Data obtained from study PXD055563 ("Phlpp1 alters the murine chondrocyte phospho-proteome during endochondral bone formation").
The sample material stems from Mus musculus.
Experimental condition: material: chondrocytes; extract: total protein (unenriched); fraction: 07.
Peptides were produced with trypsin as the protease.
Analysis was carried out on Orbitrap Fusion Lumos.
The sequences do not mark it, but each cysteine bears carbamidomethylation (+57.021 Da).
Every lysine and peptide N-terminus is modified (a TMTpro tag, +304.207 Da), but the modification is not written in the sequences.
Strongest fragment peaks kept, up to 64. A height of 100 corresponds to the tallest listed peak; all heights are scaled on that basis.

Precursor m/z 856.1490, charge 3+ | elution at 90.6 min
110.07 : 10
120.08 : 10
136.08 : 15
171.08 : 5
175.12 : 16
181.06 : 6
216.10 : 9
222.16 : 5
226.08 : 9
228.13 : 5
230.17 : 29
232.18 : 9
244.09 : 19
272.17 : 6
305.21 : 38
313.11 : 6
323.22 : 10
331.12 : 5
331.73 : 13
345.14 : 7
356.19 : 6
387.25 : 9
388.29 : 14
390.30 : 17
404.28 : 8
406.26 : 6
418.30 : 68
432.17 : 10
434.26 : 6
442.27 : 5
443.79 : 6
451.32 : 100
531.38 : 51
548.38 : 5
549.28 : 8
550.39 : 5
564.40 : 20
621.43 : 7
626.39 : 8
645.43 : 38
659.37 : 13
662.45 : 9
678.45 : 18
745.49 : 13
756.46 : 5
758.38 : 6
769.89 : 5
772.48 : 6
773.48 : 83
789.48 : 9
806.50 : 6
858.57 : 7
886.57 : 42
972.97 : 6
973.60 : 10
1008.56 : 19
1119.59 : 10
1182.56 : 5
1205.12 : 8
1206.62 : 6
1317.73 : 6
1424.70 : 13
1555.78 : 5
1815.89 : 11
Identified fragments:
- y1, 451.32
- y2, 564.40
- y3, 678.45
- y4, 806.50
- y6, 1008.56
- b1, 418.30
- b2, 531.38
- b3, 645.43
- b4, 773.48
- b5, 886.57
- b6, 973.60
- b9, 1317.73
- y4-NH3, 789.48
- y7-NH3, 1119.59
- b4-NH3, 756.46
- a1, 390.30
- a4, 745.49
- a5, 858.57
- internal TN, 216.10
- internal NE-H2O, 226.08
- internal IN, 228.13
- internal NE, 244.09
- internal QSD-H2O, 313.11
- internal QSD, 331.12
- internal TNE, 345.14
- internal INQ, 356.19
- internal STNE, 432.17
- intact tag, 305.21
Proposed peptides:
1. IINQISTNEIQSDQNLK (99%)
PTMs: only the fixed ones
Calculated monoisotopic mass: 2565.4259 Da
Matched intensity: 67%
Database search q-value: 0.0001
Neutral mass: 2565.425 Da
Order not shown by the fragments: T7-E9, I10-Q11, S12-D13